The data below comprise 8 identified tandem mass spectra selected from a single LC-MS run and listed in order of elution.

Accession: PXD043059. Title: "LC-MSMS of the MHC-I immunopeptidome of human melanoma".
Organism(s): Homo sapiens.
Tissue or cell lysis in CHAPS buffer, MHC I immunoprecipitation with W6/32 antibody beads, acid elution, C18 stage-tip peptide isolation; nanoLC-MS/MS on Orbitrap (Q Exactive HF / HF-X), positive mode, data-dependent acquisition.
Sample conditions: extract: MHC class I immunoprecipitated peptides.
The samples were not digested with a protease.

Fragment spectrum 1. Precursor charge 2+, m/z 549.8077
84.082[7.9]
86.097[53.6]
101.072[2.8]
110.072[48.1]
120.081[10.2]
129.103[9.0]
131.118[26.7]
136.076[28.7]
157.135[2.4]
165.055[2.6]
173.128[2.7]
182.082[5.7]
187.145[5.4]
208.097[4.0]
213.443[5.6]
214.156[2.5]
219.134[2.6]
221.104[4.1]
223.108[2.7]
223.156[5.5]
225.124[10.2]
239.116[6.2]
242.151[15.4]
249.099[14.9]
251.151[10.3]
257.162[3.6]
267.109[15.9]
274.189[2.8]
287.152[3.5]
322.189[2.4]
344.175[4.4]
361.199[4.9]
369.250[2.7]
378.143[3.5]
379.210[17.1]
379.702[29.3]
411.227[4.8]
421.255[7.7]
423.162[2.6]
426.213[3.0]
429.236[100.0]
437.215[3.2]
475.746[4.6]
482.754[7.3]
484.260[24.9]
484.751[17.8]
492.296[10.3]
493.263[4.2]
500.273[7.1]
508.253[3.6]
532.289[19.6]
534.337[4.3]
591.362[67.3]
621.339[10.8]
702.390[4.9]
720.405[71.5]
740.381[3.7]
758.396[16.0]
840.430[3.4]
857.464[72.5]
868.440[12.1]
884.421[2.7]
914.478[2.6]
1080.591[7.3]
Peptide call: LQHEGIFRV (prob. 99%)
Precursor mass error: +2.4 ppm | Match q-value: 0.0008
Fragment assignments: 274.189 -> y2, 421.255 -> y3, 534.337 -> y4, 591.362 -> y5, 720.405 -> y6, 857.464 -> y7, 429.236 -> y7^2+, 493.263 -> y8^2+, 242.151 -> b2, 379.210 -> b3, 508.253 -> b4, 257.162 -> y2-NH3, 702.390 -> y6-H2O, 840.430 -> y7-NH3, 484.260 -> y8-H2O^2+, 484.751 -> y8-NH3^2+, 225.124 -> b2-NH3, 361.199 -> b3-H2O, 482.754 -> b8-NH3^2+, 214.156 -> a2, 239.116 -> int. HE-CO, 249.099 -> int. HE-H2O, 267.109 -> int. HE, 437.215 -> int. HEGI, 86.097 -> immonium L/I, 101.072 -> immonium Q, 110.072 -> immonium H, 120.081 -> immonium F

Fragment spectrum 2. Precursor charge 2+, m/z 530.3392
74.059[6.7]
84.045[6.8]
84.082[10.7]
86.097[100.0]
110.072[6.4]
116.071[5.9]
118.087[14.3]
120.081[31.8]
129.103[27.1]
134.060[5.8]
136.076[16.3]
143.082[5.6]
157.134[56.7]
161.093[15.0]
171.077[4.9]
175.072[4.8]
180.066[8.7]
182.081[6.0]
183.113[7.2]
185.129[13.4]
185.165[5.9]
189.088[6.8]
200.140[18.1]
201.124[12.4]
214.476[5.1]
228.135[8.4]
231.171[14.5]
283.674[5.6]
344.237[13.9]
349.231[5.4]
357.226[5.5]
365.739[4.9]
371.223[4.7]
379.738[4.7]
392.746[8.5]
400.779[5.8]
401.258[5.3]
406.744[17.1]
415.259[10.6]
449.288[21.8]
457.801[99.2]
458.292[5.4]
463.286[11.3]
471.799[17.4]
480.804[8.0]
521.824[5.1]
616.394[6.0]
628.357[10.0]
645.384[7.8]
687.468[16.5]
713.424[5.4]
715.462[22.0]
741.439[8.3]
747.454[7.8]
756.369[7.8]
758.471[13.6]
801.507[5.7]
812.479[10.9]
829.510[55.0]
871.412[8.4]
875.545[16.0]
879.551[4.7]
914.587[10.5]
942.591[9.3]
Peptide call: ALKRFVNLV (prob. 99%)
Precursor mass error: +3.6 ppm | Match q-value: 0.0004 | Source protein: Sorting nexin-8 (SNX8, Q9Y5X2) | Position in protein: 151-159
Fragment assignments: 118.087 -> y1, 231.171 -> y2, 747.454 -> y6, 875.545 -> y7, 185.129 -> b2, 616.394 -> b5, 715.462 -> b6, 829.510 -> b7, 415.259 -> b7^2+, 942.591 -> b8, 471.799 -> b8^2+, 349.231 -> b6-H2O^2+, 812.479 -> b7-NH3, 406.744 -> b7-NH3^2+, 463.286 -> b8-NH3^2+, 157.134 -> a2, 687.468 -> a6, 801.507 -> a7, 521.824 -> prec-NH3^2+, 200.140 -> int. NL-CO, 228.135 -> int. NL, 84.082 -> immonium K-NH3, 86.097 -> immonium L/I, 120.081 -> immonium F

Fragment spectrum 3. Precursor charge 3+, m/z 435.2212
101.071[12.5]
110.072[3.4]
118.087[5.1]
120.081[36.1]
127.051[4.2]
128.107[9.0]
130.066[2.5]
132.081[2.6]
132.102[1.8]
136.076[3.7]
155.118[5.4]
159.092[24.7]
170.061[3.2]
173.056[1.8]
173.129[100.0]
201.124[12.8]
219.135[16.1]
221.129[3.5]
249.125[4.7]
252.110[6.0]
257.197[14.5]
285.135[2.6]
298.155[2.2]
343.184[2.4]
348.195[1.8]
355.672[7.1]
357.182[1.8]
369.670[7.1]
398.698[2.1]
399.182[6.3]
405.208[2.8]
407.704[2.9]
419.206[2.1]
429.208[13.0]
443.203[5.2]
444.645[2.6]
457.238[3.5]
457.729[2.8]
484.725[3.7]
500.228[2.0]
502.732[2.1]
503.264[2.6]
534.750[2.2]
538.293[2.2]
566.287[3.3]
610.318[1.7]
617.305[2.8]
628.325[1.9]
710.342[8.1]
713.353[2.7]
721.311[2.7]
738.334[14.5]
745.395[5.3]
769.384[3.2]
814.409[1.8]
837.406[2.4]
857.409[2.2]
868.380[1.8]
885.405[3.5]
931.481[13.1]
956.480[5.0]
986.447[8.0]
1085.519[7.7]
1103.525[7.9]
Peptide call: TVGDWKNHFTV (prob. 99%)
Precursor mass error: +4.7 ppm | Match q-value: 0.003 | Source protein: Sulfotransferase 1C2 (SULT1C2, O00338) | Position in protein: 261-271
Fragment assignments: 118.087 -> y1, 219.135 -> y2, 503.264 -> y4, 617.305 -> y5, 745.395 -> y6, 931.481 -> y7, 1103.525 -> y9, 201.124 -> b2, 1085.519 -> b9, 348.195 -> y3-H2O, 457.238 -> y7-H2O^2+, 457.729 -> y7-NH3^2+, 534.750 -> b9-NH3^2+, 173.129 -> a2, 173.056 -> int. GD, 221.129 -> int. FT-CO, 249.125 -> int. FT, 252.110 -> int. NH, 285.135 -> int. HF, 399.182 -> int. NHF, 500.228 -> int. NHFT, 566.287 -> int. WKNH, 110.072 -> immonium H, 120.081 -> immonium F, 159.092 -> immonium W

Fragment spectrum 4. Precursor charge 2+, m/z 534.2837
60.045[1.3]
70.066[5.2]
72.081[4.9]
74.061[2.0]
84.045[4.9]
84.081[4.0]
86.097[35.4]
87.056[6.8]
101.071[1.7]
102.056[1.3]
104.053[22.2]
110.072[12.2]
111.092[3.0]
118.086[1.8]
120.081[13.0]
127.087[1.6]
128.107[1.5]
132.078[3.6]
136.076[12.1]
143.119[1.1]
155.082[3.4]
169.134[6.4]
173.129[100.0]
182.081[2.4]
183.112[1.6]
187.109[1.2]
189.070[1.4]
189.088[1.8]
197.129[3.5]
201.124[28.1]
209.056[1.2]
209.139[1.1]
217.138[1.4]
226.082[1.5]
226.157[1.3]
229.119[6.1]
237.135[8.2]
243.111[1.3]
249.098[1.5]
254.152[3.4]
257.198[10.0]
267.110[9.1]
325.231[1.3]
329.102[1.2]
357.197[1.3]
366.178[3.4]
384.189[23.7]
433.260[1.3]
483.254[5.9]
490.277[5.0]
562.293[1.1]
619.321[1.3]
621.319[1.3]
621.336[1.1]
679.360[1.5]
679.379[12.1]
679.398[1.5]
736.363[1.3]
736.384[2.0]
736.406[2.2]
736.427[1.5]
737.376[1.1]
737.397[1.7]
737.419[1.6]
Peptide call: SLMGPVVHEV (prob. 99%)
Precursor mass error: +4.4 ppm | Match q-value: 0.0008 | Source protein: Pericentrin (PCNT, O95613) | Position in protein: 1754-1763
Fragment assignments: 118.086 -> y1, 384.189 -> y3, 483.254 -> y4, 679.379 -> y6, 736.406 -> y7, 201.124 -> b2, 229.119 -> y2-H2O, 366.178 -> y3-H2O, 183.112 -> b2-H2O, 60.045 -> a1, 173.129 -> a2, 127.087 -> int. GP-CO, 155.082 -> int. GP, 169.134 -> int. PV-CO, 189.070 -> int. MG, 197.129 -> int. PV, 209.139 -> int. VH-CO, 237.135 -> int. VH, 249.098 -> int. HE-H2O, 254.152 -> int. GPV, 267.110 -> int. HE, 433.260 -> int. PVVH, 70.066 -> immonium P, 72.081 -> immonium V, 84.045 -> immonium E-H2O, 86.097 -> immonium L/I, 102.056 -> immonium E, 104.053 -> immonium M, 110.072 -> immonium H

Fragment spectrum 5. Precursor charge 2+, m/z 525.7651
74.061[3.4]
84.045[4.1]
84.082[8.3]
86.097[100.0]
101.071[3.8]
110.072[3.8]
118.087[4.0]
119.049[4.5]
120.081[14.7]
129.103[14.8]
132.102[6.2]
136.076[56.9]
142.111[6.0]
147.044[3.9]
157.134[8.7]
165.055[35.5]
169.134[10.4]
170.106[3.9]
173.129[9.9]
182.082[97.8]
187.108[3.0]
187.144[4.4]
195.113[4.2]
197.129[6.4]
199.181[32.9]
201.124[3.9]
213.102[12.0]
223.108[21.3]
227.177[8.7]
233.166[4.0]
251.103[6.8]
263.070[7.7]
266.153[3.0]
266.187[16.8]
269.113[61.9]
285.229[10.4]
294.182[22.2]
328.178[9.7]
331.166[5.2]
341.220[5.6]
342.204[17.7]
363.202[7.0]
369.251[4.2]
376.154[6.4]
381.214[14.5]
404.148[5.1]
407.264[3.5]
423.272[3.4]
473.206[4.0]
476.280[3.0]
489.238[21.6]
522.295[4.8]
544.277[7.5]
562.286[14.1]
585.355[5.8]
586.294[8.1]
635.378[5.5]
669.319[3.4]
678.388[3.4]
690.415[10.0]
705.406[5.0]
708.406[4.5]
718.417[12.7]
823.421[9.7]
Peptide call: LLDM[+15.9949]PPVSY (prob. 99%)
Precursor mass error: +5.1 ppm | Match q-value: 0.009 | Source protein: SPRY domain-containing SOCS box protein 1 (SPSB1, Q96BD6) | Position in protein: 40-48
Fragment assignments: 182.082 -> y1, 269.113 -> y2, 562.286 -> y5, 227.177 -> b2, 342.204 -> b3, 489.238 -> b4, 586.294 -> b5, 251.103 -> y2-H2O, 544.277 -> y5-H2O, 522.295 -> b5-CH4SO, 718.417 -> b7-CH4SO, 199.181 -> a2, 169.134 -> int. PV-CO, 187.108 -> int. VS, 195.113 -> int. PP, 197.129 -> int. PV, 263.070 -> int. DM[+15.9949], 294.182 -> int. PPV, 376.154 -> int. LDM[+15.9949], 381.214 -> int. PPVS, 473.206 -> int. LDM[+15.9949]P, 86.097 -> immonium L/I, 136.076 -> immonium Y

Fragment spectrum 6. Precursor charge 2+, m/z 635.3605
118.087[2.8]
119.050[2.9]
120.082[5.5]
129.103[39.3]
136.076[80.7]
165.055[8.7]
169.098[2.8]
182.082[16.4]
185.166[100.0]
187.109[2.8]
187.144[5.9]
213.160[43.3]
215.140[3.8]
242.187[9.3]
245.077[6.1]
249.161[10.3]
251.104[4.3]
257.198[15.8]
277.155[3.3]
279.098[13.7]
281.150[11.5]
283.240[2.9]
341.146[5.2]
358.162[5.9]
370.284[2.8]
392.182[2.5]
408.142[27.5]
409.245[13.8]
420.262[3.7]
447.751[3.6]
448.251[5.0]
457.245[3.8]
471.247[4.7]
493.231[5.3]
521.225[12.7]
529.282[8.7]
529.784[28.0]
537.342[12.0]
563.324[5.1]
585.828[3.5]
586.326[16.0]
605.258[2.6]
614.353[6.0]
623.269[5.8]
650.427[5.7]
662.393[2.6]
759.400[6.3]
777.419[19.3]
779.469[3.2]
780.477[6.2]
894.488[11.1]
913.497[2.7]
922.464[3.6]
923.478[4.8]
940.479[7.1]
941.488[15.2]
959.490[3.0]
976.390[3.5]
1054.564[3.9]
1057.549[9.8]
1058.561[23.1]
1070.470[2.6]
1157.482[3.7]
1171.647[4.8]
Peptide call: VLYDEIKKYV (prob. 99%)
Precursor mass error: +3.8 ppm | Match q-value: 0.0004 | Source protein: ADP/ATP translocase 1 (SLC25A4, P12235) | Position in protein: 289-298
Fragment assignments: 118.087 -> y1, 281.150 -> y2, 409.245 -> y3, 537.342 -> y4, 650.427 -> y5, 779.469 -> y6, 894.488 -> y7, 447.751 -> y7^2+, 1057.549 -> y8, 529.282 -> y8^2+, 585.828 -> y9^2+, 213.160 -> b2, 185.166 -> a2, 242.187 -> int. IK, 245.077 -> int. DE, 249.161 -> int. LY-CO, 251.104 -> int. YD-CO, 257.198 -> int. KK, 277.155 -> int. LY, 279.098 -> int. YD, 358.162 -> int. DEI, 370.284 -> int. IKK, 392.182 -> int. LYD, 408.142 -> int. YDE, 420.262 -> int. KKY, 521.225 -> int. LYDE, 136.076 -> immonium Y

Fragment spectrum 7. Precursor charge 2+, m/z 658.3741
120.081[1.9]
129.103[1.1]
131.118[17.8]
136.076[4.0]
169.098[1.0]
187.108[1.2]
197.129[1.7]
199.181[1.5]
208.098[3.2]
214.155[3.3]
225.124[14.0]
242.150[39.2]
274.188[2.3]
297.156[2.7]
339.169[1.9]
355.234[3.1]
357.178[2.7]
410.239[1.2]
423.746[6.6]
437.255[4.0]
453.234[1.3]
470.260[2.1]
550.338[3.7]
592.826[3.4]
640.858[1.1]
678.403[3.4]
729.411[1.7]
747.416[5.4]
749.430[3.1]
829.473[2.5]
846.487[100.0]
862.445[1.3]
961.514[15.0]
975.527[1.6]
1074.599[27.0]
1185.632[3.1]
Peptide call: LQLDPAQIYRV (prob. 99%)
Precursor mass error: +3.1 ppm | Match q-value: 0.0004
Fragment assignments: 274.188 -> y2, 437.255 -> y3, 550.338 -> y4, 678.403 -> y5, 749.430 -> y6, 846.487 -> y7, 423.746 -> y7^2+, 961.514 -> y8, 1074.599 -> y9, 242.150 -> b2, 355.234 -> b3, 470.260 -> b4, 1185.632 -> y10-NH3, 592.826 -> y10-H2O^2+, 225.124 -> b2-NH3, 453.234 -> b4-NH3, 214.155 -> a2, 169.098 -> int. PA, 297.156 -> int. PAQ, 357.178 -> int. QLD, 410.239 -> int. PAQI, 729.411 -> int. PAQIYR, 136.076 -> immonium Y

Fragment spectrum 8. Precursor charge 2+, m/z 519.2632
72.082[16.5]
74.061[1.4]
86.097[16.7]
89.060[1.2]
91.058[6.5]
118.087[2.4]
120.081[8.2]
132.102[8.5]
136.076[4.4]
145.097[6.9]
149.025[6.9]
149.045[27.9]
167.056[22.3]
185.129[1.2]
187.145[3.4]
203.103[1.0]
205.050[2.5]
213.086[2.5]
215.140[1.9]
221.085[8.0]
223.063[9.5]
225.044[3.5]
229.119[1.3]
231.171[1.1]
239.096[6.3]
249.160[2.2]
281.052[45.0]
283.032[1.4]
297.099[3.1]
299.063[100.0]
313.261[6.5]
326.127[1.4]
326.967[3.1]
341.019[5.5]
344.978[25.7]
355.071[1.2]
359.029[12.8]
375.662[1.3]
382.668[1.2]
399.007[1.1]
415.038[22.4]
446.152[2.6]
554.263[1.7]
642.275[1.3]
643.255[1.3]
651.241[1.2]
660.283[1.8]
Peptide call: TLNSEDFVL (prob. 90%)
Precursor mass error: +4.0 ppm | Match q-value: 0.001 | Source protein: Rab GTPase-activating protein 1 (RABGAP1, Q9Y3P9) | Position in protein: 19-27
Fragment assignments: 132.102 -> y1, 231.171 -> y2, 215.140 -> b2, 660.283 -> b6, 642.275 -> b6-H2O, 643.255 -> b6-NH3, 74.061 -> a1, 187.145 -> a2, 72.082 -> immonium V, 86.097 -> immonium L/I, 120.081 -> immonium F